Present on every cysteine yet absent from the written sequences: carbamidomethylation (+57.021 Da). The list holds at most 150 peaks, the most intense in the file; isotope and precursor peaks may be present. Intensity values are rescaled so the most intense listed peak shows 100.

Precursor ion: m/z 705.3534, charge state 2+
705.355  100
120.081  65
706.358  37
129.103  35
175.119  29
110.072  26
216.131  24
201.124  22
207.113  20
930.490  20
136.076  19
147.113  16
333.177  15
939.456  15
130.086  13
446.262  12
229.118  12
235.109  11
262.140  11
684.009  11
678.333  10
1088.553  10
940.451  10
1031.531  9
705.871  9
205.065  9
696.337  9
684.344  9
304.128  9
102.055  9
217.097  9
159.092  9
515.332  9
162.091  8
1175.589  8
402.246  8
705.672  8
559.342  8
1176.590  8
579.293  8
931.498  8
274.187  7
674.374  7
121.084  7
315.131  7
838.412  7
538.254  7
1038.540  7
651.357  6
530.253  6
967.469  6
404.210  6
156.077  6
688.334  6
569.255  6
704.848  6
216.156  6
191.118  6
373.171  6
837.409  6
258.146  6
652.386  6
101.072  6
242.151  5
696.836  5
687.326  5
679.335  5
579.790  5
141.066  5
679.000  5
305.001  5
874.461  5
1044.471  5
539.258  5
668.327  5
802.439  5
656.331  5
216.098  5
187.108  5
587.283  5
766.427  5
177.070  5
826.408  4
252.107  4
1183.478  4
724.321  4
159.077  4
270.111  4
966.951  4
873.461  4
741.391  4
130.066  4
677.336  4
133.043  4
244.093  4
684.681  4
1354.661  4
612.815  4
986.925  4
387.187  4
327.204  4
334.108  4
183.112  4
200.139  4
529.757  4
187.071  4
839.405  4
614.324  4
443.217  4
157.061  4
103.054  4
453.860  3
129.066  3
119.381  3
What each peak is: 147.113 is y1, 262.140 is y2, 333.177 is y3, 446.262 is y4, 559.342 is y5, 674.374 is y6, 802.439 is y7, 873.461 is y8, 930.490 is y9, 1031.531 is y10, 1088.553 is y11, 1175.589 is y12, 235.109 is b2, 129.103 is y1-H2O, 130.086 is y1-NH3, 579.293 is y12-H2O++, 217.097 is b2-H2O, 304.128 is b3-H2O, 207.113 is a2, 696.337 is parent-H2O++, 216.098 is internal GTG, 315.131 is internal AQD, 101.072 is Q immonium, 120.081 is F immonium, 121.084 is F immonium 13C, 579.790 is y12-H2O++ 13C, 696.836 is parent-H2O++ 13C, 931.498 is y9 13C, 1176.590 is y12 13C
Best candidate: FSSGTGAQDLLADK 99%
Chemical formula: C60H96N16O23
Calculated mass: 1408.6834 Da
Mass error: +6.3 ppm
Cleavages seen: 12 of 13
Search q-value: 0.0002
Neutral mass: 1408.692 Da
Order not fixed by the main ion series: F1-S2

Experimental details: Proteolysis was carried out with trypsin. Instrument = Q Exactive HF-X; fragmentation = HCD.